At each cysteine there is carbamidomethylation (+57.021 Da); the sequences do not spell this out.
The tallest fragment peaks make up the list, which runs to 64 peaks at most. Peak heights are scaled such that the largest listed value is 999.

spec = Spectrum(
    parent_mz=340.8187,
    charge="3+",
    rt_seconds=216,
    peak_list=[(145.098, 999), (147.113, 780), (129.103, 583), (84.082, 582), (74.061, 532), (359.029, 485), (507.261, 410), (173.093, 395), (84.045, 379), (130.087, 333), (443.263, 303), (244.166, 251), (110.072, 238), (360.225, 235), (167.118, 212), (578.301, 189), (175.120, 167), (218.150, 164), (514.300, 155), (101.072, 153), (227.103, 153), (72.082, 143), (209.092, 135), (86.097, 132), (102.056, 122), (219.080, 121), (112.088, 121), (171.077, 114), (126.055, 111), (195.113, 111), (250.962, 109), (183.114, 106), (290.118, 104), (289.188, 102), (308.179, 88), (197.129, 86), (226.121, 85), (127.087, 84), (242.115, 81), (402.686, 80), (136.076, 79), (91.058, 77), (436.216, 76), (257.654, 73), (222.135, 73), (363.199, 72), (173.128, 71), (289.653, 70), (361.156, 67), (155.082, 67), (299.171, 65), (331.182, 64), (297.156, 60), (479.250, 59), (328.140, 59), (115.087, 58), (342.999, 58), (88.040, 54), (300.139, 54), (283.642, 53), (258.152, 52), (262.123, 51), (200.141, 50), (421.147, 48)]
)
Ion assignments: 147.113: y1, 129.103: y1-H2O, 84.082: immonium K-NH3, 74.061: y1++, 84.045: immonium E-H2O, 130.087: y1-NH3, 110.072: immonium H, 72.082: immonium V, 102.056: a1, 402.686: y7++
Potential peptides:
1. ESSCHSSVK, 0.70
2. another sequence or form, 0.30
Probably mixed in: TAM[Oxidation]AAAK, charge 2, m/z 340.18; its peaks: 173.093: b2, 218.150: y2, 289.188: y3, 360.225: y4, 507.261: y5, 578.301: y6

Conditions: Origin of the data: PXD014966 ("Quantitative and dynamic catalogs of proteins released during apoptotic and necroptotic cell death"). Organism of origin: Homo sapiens. Sample conditions: time: 7 h; method: label-free. Enzyme used for proteolysis: trypsin. Fragmentation mode: HCD.